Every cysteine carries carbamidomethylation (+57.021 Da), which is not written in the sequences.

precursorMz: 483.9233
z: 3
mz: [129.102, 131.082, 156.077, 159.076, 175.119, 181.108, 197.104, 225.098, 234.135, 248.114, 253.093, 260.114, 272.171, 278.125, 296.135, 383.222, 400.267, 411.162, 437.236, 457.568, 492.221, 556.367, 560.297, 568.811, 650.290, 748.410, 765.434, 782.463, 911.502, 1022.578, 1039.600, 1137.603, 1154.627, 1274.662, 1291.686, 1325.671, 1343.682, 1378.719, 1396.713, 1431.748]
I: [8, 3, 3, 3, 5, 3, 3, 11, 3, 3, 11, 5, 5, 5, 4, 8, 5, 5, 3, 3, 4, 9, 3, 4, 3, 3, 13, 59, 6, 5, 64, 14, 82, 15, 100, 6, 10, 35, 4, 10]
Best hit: ASHDKEPERKPR (confidence 0.99)
Modified residues: none | Molecular formula: C60H100N22O20 | Intensity explained: 87% | Bonds covered: 10 of 11 | From protein: Nitrilase and fragile histidine triad fusion protein NitFhit (nft-1, O76463) | Location: 413-424 | Peptide ends: one end was not made by the enzyme
Peak annotations: a2 131.08, b2 159.08, y1 175.12, int. SH-CO 197.10, int. SH 225.10, int. HD 253.09, y2 272.17, b3-H2O 278.13, b3 296.14, y6-NH3^2 383.22, y3 400.27, b4 411.16, y4 556.37, y9-H2O^2 568.81, b6-H2O 650.29, y6-NH3 765.43, y6 782.46, y7 911.50, y8-NH3 1022.58, y8 1039.60, y9-NH3 1137.60, y9 1154.63, y10-NH3 1274.66, y10 1291.69, y11 1378.72

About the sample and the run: The biological material was derived from Caenorhabditis elegans. Conditions of this sample: strain: syp-4::ha(ie29); gfp::cosa-1(meIs8); genotype: HA-tagged SYP-4, GFP-tagged COSA-1; material: meiotic nuclei from germline; time: young adult (48 hours after L1); medium: peptone-enriched nematode growth medium with E. coli OP50; treatment: bait: anti-HA antibody (SYP-4::HA); extract: anti-HA immunoprecipitation, in-gel digestion. Protein digestion was performed with chymotrypsin.